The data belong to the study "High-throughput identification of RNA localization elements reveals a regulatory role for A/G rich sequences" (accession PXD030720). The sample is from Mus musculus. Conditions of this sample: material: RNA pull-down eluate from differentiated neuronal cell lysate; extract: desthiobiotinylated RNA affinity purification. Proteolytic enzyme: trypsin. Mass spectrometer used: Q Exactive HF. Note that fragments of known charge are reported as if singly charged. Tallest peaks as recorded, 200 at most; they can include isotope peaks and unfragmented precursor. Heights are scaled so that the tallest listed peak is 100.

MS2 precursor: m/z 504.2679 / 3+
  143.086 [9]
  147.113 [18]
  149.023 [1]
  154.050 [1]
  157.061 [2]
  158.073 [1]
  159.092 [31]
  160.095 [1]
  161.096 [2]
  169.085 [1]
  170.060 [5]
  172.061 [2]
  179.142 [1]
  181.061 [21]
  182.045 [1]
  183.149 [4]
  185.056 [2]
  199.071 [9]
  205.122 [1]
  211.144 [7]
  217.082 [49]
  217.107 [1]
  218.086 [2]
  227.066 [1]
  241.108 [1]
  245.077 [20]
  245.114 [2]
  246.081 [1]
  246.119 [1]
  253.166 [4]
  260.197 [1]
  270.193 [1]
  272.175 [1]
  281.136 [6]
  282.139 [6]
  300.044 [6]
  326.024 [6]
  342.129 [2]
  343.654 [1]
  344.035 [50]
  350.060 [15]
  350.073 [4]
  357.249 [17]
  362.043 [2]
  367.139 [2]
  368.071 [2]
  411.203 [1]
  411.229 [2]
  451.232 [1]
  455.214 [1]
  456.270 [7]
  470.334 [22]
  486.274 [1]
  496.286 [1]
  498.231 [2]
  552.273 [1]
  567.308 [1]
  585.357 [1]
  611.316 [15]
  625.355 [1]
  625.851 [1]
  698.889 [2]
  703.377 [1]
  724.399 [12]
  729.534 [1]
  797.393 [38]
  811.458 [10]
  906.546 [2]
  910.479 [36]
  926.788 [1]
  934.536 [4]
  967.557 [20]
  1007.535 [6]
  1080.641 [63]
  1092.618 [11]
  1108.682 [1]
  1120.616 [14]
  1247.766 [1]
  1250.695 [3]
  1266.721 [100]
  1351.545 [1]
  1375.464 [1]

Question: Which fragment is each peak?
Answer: 147.113 -> y1 +K, 260.197 -> y2 +I, 357.249 -> y3 +P, 470.334 -> y4 +L, 585.357 -> y5 +D, 811.458 -> y7 +PE, 967.557 -> y8 +R, 1080.641 -> y9 +L, 1266.721 -> y10 +W, 245.077 -> b2 +DE, 797.393 -> b6, 625.355 -> y10-NH3(2+), 227.066 -> b2-H2O, 217.082 -> a2, 183.149 -> internal LP-CO, 211.144 -> internal LP, 270.193 -> internal LR, 342.129 -> internal PED, 455.214 -> internal PEDL, 456.270 -> internal WLR, 496.286 -> internal LRPE, 498.231 -> internal RPED, 159.092 -> imm W, 160.095 -> imm W iso1, 218.086 -> a2 iso1, 246.081 -> b2 iso1, 625.851 -> y10-NH3(2+) iso1

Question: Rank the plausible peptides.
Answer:
#1 DEWLRPEDLPIK - 0.99

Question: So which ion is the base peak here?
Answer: The ion observed at m/z 1266.721 is y10. It represents the last 10 residues (WLRPEDLPIK), charge 1+.

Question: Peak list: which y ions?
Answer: y1, y2, y3, y4, y5, y7, y8, y9 and y10.

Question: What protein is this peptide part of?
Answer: Serine--tRNA ligase, cytoplasmic (Sars1, P26638), residues 282 to 293.

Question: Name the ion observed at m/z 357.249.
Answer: The peak at m/z 357.249 is the ion y3, which here means the last 3 residues (PIK), charge 1+.